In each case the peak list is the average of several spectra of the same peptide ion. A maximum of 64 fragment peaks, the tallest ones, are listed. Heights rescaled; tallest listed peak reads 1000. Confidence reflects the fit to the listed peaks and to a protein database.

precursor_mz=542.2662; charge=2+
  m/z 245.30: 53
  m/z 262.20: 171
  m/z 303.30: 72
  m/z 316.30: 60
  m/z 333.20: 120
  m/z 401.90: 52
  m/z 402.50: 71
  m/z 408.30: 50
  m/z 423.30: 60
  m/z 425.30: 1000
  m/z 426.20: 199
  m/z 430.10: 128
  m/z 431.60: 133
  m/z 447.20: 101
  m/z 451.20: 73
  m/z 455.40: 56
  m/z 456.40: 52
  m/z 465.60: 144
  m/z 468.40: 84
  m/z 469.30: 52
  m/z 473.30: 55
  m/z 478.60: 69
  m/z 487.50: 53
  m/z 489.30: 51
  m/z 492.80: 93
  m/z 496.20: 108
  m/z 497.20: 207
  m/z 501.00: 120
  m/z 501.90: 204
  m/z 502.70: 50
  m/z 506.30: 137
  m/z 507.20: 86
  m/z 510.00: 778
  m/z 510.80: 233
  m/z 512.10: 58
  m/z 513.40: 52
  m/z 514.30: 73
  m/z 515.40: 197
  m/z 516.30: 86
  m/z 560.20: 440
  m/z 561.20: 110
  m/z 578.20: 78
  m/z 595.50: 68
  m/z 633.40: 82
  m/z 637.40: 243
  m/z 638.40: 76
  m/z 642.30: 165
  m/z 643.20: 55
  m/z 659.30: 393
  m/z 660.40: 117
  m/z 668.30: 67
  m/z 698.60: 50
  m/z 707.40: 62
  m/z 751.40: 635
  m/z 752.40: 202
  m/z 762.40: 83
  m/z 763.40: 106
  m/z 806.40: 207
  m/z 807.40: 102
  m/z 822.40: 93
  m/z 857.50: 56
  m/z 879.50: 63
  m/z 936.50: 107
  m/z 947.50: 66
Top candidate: M[+15.9949]GQNIVYSR
Match confidence: near certain
Modifications: oxidation on M1 | Calculated mass: 1082.5179 Da | Explained intensity: 50% | Taxon: Escherichia coli | Order taken from the database: S8-R9
Marked peaks: 262.20 y2; 333.20 b3; 408.30 y3-NH3; 425.30 y3; 426.20 y3 isotope; 430.10 b4-NH3; 447.20 b4; 506.30 y4-H2O; 560.20 b5; 561.20 b5 isotope; 637.40 y5; 638.40 y5 isotope; 642.30 b6-NH3; 643.20 b6-NH3 isotope; 659.30 b6; 660.40 b6 isotope; 751.40 y6; 752.40 y6 isotope; 822.40 b7; 879.50 y7; 936.50 y8

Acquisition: The sample was obtained from Escherichia coli. Fragmentation was carried out by CID. Expect fragment mass errors of up to 0.5 m/z.